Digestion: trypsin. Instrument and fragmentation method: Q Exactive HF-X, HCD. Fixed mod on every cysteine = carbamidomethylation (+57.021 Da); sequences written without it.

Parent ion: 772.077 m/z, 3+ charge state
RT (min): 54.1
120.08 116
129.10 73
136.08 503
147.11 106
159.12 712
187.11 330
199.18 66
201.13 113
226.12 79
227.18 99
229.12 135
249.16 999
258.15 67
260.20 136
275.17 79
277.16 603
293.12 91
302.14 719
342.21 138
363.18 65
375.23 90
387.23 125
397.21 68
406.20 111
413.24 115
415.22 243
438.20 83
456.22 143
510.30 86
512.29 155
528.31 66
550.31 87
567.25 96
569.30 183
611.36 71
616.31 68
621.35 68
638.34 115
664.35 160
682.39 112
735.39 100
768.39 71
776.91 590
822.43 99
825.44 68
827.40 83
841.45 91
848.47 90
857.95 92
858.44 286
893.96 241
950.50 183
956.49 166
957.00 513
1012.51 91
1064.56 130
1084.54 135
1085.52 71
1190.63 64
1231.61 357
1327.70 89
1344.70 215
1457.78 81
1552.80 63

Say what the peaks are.
- immonium F, 120.08
- y1-H2O, 129.10
- immonium Y, 136.08
- y1, 147.11
- a2, 159.12
- b2, 187.11
- internal-LL-CO, 199.18
- internal-DL-CO, 201.13
- internal-PQ, 226.12
- internal-LL, 227.18
- internal-DL, 229.12
- y2-NH3, 258.15
- y2, 275.17
- b3, 302.14
- internal-DLL, 342.21
- a4, 387.23
- b4-H2O, 397.21
- internal-DLLA, 413.24
- b4, 415.22
- b5-H2O, 510.30
- b5, 528.31
- y4, 550.31
- y5, 621.35
- y11^2+, 664.35
- y6, 735.39
- y13-NH3^2+, 768.39
- y13^2+, 776.91
- b8-H2O, 841.45
- y7, 848.47
- y14^2+, 858.44
- y15^2+, 893.96
- y16^2+, 950.50
- y18^2+, 1064.56
- y10, 1190.63
- y11, 1327.70
- y13, 1552.80

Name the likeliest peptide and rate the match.
SVDLLAYPQHQDVLNAFQQK [99%]